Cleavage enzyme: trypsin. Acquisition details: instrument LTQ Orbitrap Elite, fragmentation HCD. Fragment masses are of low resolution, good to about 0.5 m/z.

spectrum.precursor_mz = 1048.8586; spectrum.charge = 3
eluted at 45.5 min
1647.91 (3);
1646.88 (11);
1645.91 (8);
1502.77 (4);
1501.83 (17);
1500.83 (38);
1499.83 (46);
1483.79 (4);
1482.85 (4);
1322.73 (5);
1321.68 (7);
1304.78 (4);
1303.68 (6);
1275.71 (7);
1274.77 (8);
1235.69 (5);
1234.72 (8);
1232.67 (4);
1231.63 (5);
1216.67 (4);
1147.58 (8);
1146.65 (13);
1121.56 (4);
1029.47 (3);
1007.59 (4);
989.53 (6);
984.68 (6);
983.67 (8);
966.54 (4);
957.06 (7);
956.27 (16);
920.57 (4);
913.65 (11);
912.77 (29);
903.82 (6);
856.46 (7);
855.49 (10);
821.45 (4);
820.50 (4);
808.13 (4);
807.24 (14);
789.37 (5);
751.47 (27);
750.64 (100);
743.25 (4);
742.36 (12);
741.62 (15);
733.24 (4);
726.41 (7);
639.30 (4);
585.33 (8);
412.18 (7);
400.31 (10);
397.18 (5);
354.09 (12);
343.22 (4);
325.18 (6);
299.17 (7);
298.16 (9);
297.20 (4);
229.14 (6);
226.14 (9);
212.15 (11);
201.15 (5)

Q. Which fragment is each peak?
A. 343.22 [y3 +PVK] | 400.31 [y4 +G] | 585.33 [y6 +NA] | 741.62 [y8 +GV] | 855.49 [y9 +N] | 983.67 [y10 +Q] | 1146.65 [y11 +Y] | 1274.77 [y12 +Q] | 1499.83 [y14 +PQ] | 750.64 [y14^2] | 912.77 [y17^2 +PNI] | 956.27 [y18^2 +S] | 229.14 [b2 +DL] | 920.57 [b9] | 1007.59 [b10 +S] | 1121.56 [b12 +GG] | 1234.72 [b13 +I] | 1321.68 [b14 +S] | 1645.91 [b17 +PNI] | 966.54 [y10-NH3] | 1482.85 [y14-NH3] | 212.15 [b2-NH3] | 298.16 [b3-H2O] | 397.18 [b4-H2O] | 789.37 [b8-H2O] | 989.53 [b10-H2O] | 1216.67 [b13-H2O] | 1303.68 [b14-H2O] | 201.15 [a2] | 807.24 [y15^2 or b8] | 856.46 [y9 iso1] | 984.68 [y10 iso1] | 1147.58 [y11 iso1] | 1235.69 [b13 iso1] | 1275.71 [y12 iso1] | 1304.78 [b14-H2O iso1] | 1322.73 [b14 iso1] | 1483.79 [y14-NH3 iso1] | 1500.83 [y14 iso1]

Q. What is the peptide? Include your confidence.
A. DLSVSGTM(+15.99)LSGGISPNIPQQYQNGVNAGPVK (confidence 0.99)